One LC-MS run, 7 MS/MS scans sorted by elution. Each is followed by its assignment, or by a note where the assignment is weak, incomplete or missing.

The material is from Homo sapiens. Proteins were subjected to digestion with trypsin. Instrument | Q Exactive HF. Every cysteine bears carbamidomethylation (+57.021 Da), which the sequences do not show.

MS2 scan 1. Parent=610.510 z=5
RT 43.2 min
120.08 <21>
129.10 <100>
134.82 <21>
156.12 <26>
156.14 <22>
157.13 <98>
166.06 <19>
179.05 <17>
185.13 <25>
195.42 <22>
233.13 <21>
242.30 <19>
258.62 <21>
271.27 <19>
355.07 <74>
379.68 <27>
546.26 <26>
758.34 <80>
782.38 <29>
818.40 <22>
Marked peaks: y7+ (758.34), y7++ (379.68), b2+ +AL (185.13), b5+ +ETM (546.26), a2+ (157.13)
Sequence: ALETMNKYDLSGRPLNIKEDPDGENAR isolated at M+2 (low)

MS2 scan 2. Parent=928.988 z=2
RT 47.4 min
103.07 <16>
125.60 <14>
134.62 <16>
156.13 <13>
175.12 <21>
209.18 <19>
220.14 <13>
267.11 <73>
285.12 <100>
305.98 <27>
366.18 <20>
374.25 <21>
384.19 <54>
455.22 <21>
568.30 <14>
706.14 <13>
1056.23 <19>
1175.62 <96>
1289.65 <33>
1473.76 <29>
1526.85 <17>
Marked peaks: y1+ +R (175.12), y3+ +AK (374.25), y10+ (1175.62), y11+ +N (1289.65), y13+ +AL (1473.76), b2+ +[Acetyl]-NQ (285.12), b3+ +V (384.19), b4+ +A (455.22), b5+ +L (568.30), b2-H2O+ (267.11), b3-H2O+ (366.18)
Sequence: [Acetyl]-NQVALNPQNTVFDAKR (low)

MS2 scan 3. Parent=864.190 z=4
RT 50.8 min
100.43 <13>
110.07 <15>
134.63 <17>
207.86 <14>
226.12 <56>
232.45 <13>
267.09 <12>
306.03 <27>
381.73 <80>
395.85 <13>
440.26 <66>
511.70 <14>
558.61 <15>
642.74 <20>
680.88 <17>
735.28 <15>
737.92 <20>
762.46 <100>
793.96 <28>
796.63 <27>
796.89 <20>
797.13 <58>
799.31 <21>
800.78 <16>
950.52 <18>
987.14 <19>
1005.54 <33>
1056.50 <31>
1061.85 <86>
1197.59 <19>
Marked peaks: y4+ (440.26), y7+ +PPK (762.46), y7++ (381.73), y9+ +NE (1005.54), y12++ +NKI (680.88), y14++ +LL (793.96), y28+++ (1061.85), y28++++ (796.63), int. PQ (226.12), Imm-H (110.07), y28++++ isotope (796.89), y28++++ 2nd isotope (797.13)
Sequence: VGIPQENADHDDFDANQLLNKINEPPKPAPR isolated at M+1 (low)

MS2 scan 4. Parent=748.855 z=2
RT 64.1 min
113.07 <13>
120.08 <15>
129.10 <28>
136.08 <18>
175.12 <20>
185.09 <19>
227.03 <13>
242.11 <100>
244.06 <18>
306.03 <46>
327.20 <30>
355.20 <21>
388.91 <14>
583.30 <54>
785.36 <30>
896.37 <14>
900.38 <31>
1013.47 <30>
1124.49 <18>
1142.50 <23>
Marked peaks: y1+ +R (175.12), y5+ (583.30), y7+ +SD (785.36), y8+ +D (900.38), y9+ +I (1013.47), y10+ +E (1142.50), b2+ +[Delta:H(2)C(2)]-TG (185.09), b3+ +G (242.11), b4+ +L (355.20), y10-H2O+ (1124.49), a4+ (327.20), Imm-F (120.08)
Sequence: [Delta:H(2)C(2)]-TGGLEIDSDFGGFR (fairly high)
PTMs: an acetaldehyde adduct on the N-terminus
Monoisotopic mass: 1495.6943 Da
Intensity explained: 70%

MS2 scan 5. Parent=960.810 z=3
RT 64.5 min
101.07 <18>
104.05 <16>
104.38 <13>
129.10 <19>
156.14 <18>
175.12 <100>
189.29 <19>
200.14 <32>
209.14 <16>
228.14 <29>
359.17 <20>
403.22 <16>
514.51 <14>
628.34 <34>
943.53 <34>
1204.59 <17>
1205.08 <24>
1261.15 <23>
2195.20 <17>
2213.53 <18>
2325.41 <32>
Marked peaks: y1+ +R (175.12), y6+ (628.34), y21++ (1204.59), b2+ +NL (228.14), b3+ +M (359.17), a2+ (200.14), Imm-M (104.05)
Sequence: NLMLSTSEEMIEKEFNNIKPGAVER isolated at M+1 (very low); or NLMLSTSEEMIEKEFNN[Deamidated]IKPGAVER (very low); or NLMLSTSEEMIEKEFN[Deamidated]NIKPGAVER (very low)

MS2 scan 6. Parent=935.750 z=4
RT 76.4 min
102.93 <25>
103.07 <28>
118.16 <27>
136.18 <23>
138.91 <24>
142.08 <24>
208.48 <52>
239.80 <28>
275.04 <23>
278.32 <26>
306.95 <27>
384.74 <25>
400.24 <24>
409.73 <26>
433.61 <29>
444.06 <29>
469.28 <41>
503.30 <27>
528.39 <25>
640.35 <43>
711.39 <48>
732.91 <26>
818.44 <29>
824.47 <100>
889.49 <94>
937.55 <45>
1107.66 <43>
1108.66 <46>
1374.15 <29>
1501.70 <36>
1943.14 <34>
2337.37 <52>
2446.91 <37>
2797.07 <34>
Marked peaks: y4+ (503.30), y5+ +H (640.35), y6+ +A (711.39), y7+ +L (824.47), y8+ +I (937.55), y8++ (469.28), y10+ +GI (1107.66), y13++ +DEL (732.91), b4+ (400.24), b8+ (818.44), b8++ (409.73), b9+ +A (889.49), b3-H2O++ (142.08), y10+ isotope (1108.66)
Sequence: RSGVAYIAAPSGSAADKVVIEACDELGIILAHTNLR isolated at M+2 (fairly high)
PTMs: only the fixed ones
Monoisotopic mass: 3736.9570 Da
Intensity explained: 50%

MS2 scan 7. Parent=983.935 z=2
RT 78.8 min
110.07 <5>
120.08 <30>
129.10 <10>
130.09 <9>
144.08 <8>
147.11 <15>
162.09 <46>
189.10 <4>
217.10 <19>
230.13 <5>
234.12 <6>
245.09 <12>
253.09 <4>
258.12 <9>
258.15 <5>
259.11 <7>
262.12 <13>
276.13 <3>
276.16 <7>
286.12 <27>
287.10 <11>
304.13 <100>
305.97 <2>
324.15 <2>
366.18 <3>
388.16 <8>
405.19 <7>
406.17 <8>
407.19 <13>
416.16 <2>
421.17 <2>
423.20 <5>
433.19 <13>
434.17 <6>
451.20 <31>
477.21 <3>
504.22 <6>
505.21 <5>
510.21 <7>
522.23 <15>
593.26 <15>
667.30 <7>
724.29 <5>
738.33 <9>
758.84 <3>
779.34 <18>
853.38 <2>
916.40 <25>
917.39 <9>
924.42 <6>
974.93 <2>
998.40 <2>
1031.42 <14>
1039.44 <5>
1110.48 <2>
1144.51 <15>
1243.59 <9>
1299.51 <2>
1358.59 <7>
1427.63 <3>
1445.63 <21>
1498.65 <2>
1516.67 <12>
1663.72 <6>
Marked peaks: y1+ +K (147.11), y2+ +E (276.16), y3+ +M (407.19), y5+ +AD (593.26), y6+ +W (779.34), y7+ +H (916.40), y8+ +D (1031.42), y9+ +L (1144.51), y10+ +V (1243.59), y11+ +D (1358.59), y13+ +AS (1516.67), y13++ (758.84), y14+ +F (1663.72), b2+ +[Acetyl]-FN (304.13), b3+ +F (451.20), b4+ +A (522.23), b6+ +SD (724.29), b12+ (1445.63), y1-H2O+ (129.10), y1-NH3+ (130.09), y2-H2O+ (258.15), y13-H2O+ (1498.65), b2-H2O+ (286.12), b2-NH3+ (287.10), b3-H2O+ (433.19), b3-NH3+ (434.17), b4-H2O+ (504.22), b4-NH3+ (505.21), b12-H2O+ (1427.63), a1+ (162.09), a3+ (423.20), prec-H2O++ (974.93), int. NF-CO (234.12), int. DH (253.09), int. NF (262.12), int. HW (324.15), int. LDH (366.18), int. FASD (421.17), int. DHWA (510.21), Imm-H (110.07), Imm-F (120.08)
Sequence: [Acetyl]-FNFASDVLDHWADMEK (low)